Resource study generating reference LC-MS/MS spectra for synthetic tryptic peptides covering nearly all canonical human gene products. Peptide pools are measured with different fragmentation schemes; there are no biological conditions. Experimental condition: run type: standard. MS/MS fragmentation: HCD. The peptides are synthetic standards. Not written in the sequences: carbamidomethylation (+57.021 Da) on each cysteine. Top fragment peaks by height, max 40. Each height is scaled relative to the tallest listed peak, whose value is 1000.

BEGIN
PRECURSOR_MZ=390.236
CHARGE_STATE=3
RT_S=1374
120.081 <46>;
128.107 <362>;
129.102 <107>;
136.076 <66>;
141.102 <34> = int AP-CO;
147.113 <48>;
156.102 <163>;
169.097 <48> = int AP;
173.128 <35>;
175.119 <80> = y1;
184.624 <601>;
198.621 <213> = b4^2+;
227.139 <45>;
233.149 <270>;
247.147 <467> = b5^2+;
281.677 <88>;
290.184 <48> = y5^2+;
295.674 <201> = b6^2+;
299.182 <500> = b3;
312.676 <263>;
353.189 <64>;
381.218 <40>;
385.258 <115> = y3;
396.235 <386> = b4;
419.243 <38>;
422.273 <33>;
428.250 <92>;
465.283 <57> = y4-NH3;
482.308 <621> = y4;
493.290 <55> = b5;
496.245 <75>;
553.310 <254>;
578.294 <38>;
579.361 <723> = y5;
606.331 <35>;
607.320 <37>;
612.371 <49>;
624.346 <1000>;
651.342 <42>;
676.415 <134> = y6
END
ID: ARAPPPPPPLR
Chance of being right: 0.99
Monoisotopic mass: 1167.6877 Da
Share of listed intensity explained: 49%
Stretches of unproven order: A1-A3, P9-L10